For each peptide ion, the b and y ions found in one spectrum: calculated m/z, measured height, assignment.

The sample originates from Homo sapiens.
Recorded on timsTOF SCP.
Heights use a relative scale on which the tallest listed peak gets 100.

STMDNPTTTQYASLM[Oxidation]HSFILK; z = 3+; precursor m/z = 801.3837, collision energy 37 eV
372.72 | 6 "y6^2"; 373.28 | 28 "y3"; 435.15 | 38 "b4"; 502.78 | 53 "y8^2"; 520.35 | 18 "y4"; 549.20 | 41 "b5"; 607.38 | 44 "y5"; 646.25 | 33 "b6"
744.44 | 40 "y6"; 777.90 | 66 "y13^2"; 828.43 | 76 "y14^2"; 878.95 | 41 "y15^2"; 927.48 | 100 "y16^2"; 984.50 | 5 "y17^2"; 1004.56 | 16 "y8"; 1042.01 | 57 "y18^2"
1107.53 | 40 "y19^2"; 1162.63 | 17 "y10"

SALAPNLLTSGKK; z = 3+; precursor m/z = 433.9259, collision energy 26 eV
272.16 | 54 "b3"; 343.20 | 43 "b4"; 419.26 | 38 "y4"; 479.29 | 72 "y9^2"; 514.81 | 5 "y10^2"; 520.31 | 33 "y5"; 554.29 | 34 "b6"; 633.39 | 45 "y6"
667.38 | 22 "b7"; 746.48 | 53 "y7"; 860.52 | 38 "y8"; 957.57 | 100 "y9"

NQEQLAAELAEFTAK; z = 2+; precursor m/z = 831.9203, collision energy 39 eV
243.11 | 75 "b2"; 319.20 | 86 "y3"; 372.15 | 98 "b3"; 466.27 | 57 "y4"; 500.21 | 85 "b4"; 595.31 | 92 "y5"; 613.29 | 45 "b5"; 666.35 | 69 "y6"
684.33 | 79 "b6"; 755.37 | 54 "b7"; 779.43 | 70 "y7"; 884.41 | 42 "b8"; 908.47 | 100 "y8"; 979.51 | 17 "y9"; 1050.55 | 11 "y10"; 1163.63 | 48 "y11"

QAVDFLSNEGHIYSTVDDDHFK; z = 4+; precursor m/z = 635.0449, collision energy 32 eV
294.18 | 29 "y2"; 299.17 | 31 "b3"; 331.15 | 41 "y5^2"; 388.66 | 42 "y6^2"; 414.20 | 22 "b4"; 431.24 | 22 "y3"; 438.20 | 36 "y7^2"; 488.72 | 43 "y8^2"
546.27 | 27 "y4"; 561.27 | 27 "b5"; 656.32 | 32 "b12^2"; 661.29 | 34 "y5"; 674.35 | 9 "b6"; 767.35 | 8 "y13^2"; 776.32 | 100 "y6"; 831.87 | 4 "y14^2"
831.89 | 43 "b15^2"; 875.39 | 26 "y7"; 888.89 | 35 "y15^2"; 932.41 | 29 "y16^2"; 976.44 | 22 "y8"; 988.95 | 28 "y17^2"; 1063.47 | 30 "y9"; 1339.62 | 14 "y11"

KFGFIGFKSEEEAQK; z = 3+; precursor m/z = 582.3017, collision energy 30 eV
346.21 | 40 "y3"; 474.74 | 100 "y8^2"; 475.25 | 27 "y4"; 480.26 | 49 "b4"; 604.29 | 52 "y5"; 633.32 | 75 "y11^2"; 650.37 | 31 "b6"; 735.37 | 96 "y13^2"
735.87 | 91 "b13^2"; 797.43 | 35 "b7"

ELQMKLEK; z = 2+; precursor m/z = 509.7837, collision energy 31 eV
276.16 | 23 "y2"; 371.19 | 33 "b3"; 389.24 | 68 "y3"; 517.33 | 37 "y4"; 630.33 | 43 "b5"; 648.37 | 64 "y5"; 743.41 | 42 "b6"; 776.43 | 63 "y6"
872.45 | 46 "b7"; 889.52 | 100 "y7"

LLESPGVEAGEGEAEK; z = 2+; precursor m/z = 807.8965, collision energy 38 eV
347.19 | 62 "y3"; 443.25 | 100 "b4"; 533.26 | 24 "y5"; 696.39 | 35 "b7"; 719.32 | 45 "y7"; 790.36 | 58 "y8"; 919.40 | 53 "y9"; 1172.54 | 33 "y12"
1259.57 | 13 "y13"

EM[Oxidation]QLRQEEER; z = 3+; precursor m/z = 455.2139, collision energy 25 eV
304.16 | 23 "y2"; 423.71 | 43 "y6^2"; 433.20 | 34 "y3"; 480.25 | 61 "y7^2"; 518.23 | 25 "b4"; 544.28 | 100 "y8^2"; 562.25 | 23 "y4"; 617.80 | 41 "y9^2"
690.31 | 12 "y5"; 1060.47 | 20 "b8"

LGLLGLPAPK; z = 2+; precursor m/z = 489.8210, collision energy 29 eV
244.17 | 47 "y2"; 284.20 | 43 "b3"; 315.20 | 26 "y3"; 412.26 | 100 "y4"; 454.30 | 33 "b5"; 525.34 | 32 "y5"; 582.36 | 100 "y6"; 695.45 | 74 "y7"
808.53 | 40 "y8"; 865.55 | 67 "y9"

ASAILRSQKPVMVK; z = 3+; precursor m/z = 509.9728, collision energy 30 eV
246.18 | 54 "y2"; 343.20 | 59 "b4"; 377.22 | 100 "y3"; 414.24 | 8 "b8^2"; 456.28 | 43 "b5"; 476.29 | 7 "y4"; 573.34 | 56 "y5"; 576.35 | 69 "b11^2"
641.87 | 73 "b12^2"; 649.90 | 94 "y11^2"; 685.42 | 88 "y12^2"; 701.44 | 49 "y6"; 728.94 | 73 "y13^2"; 827.47 | 28 "b8"; 916.53 | 39 "y8"; 955.57 | 30 "b9"

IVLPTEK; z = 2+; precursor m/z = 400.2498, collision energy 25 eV
213.16 | 31 "b2"; 276.16 | 13 "y2"; 377.20 | 19 "y3"; 474.26 | 89 "y4"; 587.34 | 100 "y5"; 686.41 | 29 "y6"

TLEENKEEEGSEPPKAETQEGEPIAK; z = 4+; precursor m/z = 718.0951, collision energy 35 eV
344.18 | 61 "b3"; 428.29 | 59 "y4"; 473.22 | 68 "b4"; 487.23 | 43 "b8^2"; 551.75 | 54 "b9^2"; 580.26 | 49 "b10^2"; 614.35 | 41 "y6"; 623.78 | 79 "b11^2"
699.37 | 29 "y13^2"; 743.39 | 36 "y7"; 747.89 | 100 "y14^2"; 812.41 | 39 "y15^2"; 844.40 | 24 "b7"; 855.93 | 59 "y16^2"; 884.44 | 54 "y17^2"; 884.92 | 53 "b16^2"
948.96 | 64 "y18^2"; 949.44 | 49 "b17^2"; 972.50 | 22 "y9"; 973.45 | 24 "b8"; 1013.48 | 38 "y19^2"; 1101.54 | 47 "y10"; 1159.51 | 27 "b10"; 1172.58 | 35 "y11"

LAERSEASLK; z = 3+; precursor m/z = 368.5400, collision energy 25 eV
260.20 | 28 "y2"; 347.23 | 48 "y3"; 395.72 | 66 "y7^2"; 418.27 | 41 "y4"; 460.25 | 43 "y8^2"; 495.76 | 100 "y9^2"; 547.31 | 38 "y5"; 634.34 | 46 "y6"
686.35 | 5 "b6"; 790.44 | 33 "y7"; 844.42 | 21 "b8"